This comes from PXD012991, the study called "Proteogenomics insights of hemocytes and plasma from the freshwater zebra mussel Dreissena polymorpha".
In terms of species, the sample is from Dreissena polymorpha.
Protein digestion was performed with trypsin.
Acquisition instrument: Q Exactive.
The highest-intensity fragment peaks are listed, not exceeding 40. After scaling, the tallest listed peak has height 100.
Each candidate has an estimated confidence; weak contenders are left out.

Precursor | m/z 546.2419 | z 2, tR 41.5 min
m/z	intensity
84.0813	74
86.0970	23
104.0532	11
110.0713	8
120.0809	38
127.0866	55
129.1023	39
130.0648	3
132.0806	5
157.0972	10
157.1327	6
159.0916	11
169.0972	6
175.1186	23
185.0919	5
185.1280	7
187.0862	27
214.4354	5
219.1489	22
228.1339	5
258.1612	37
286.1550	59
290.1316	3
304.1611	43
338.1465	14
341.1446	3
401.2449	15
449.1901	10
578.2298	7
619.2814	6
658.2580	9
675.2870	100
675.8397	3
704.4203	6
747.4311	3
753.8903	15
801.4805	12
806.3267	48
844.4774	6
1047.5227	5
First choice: VWMPENC[+57.0215]R (confident)
Molecular formula: C46H70N14O13S2 | Monoisotopic mass: 1090.4688 Da | Mass error: +0.4 ppm | Share of listed intensity explained: 42% | Residues the ladder does not order: V1-W2, N6-C7
What each peak is: 104.0532 (Imm-M); 159.0916 (Imm-W); 175.1186 (y1); 258.1612 (a2); 286.1550 (b2); 338.1465 (y5^2); 341.1446 (PEN internal); 449.1901 (y3); 578.2298 (y4); 658.2580 (y5-17); 675.2870 (y5); 806.3267 (y6)